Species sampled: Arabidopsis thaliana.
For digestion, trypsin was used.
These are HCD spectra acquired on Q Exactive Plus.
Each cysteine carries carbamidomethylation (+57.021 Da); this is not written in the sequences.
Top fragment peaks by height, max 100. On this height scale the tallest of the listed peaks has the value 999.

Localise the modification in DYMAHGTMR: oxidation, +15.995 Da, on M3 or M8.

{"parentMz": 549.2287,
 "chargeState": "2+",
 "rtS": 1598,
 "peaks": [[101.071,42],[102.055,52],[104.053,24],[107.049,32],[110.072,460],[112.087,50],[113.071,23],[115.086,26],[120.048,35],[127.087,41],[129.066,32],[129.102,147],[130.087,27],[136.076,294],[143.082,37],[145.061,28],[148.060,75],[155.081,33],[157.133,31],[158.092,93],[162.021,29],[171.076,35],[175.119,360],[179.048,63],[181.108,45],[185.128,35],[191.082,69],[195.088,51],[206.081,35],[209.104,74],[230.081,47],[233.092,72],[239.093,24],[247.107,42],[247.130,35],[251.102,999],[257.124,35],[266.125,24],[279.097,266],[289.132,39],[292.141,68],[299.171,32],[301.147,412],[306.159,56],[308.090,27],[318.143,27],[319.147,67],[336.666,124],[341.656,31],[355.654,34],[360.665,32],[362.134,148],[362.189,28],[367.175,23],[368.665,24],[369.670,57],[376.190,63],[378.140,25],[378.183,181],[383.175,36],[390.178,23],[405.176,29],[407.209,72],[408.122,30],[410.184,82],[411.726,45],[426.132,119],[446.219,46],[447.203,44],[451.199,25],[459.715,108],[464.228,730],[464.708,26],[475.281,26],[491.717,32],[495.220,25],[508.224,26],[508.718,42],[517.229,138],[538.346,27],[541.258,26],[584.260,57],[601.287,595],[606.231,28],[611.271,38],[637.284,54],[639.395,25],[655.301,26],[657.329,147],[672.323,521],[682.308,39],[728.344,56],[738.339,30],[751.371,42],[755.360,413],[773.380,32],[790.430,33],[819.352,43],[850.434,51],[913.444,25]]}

The observation of y4 at 464.228, y5 at 601.287 and y6 at 672.323 is consistent with M3 and inconsistent with M8. The answer is M3, corresponding to DYM(ox)AHGTMR.

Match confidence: high
Assignments: [(175.119, "y1"), (306.159, "y2"), (407.209, "y3"), (464.228, "y4"), (601.287, "y5"), (301.147, "y5²⁺"), (672.323, "y6"), (336.666, "y6²⁺"), (819.352, "y7"), (410.184, "y7²⁺"), (491.717, "y8²⁺"), (279.097, "b2"), (426.132, "b3"), (158.092, "y1-NH3"), (289.132, "y2-NH3"), (390.178, "y3-NH3"), (446.219, "y4-H2O"), (447.203, "y4-NH3"), (584.260, "y5-NH3"), (292.141, "y5-H2O²⁺"), (655.301, "y6-NH3"), (755.360, "y7-CH4SO"), (378.183, "y7-CH4SO²⁺"), (459.715, "y8-CH4SO²⁺"), (362.134, "b3-CH4SO"), (408.122, "b3-H2O"), (251.102, "a2"), (517.229, "prec-CH4SO²⁺"), (181.108, "int. AH-CO"), (195.088, "int. HG"), (209.104, "int. AH"), (266.125, "int. AHG"), (367.175, "int. AHGT"), (104.053, "M immonium"), (110.072, "H immonium"), (112.087, "R-NH3 immonium"), (136.076, "Y immonium")]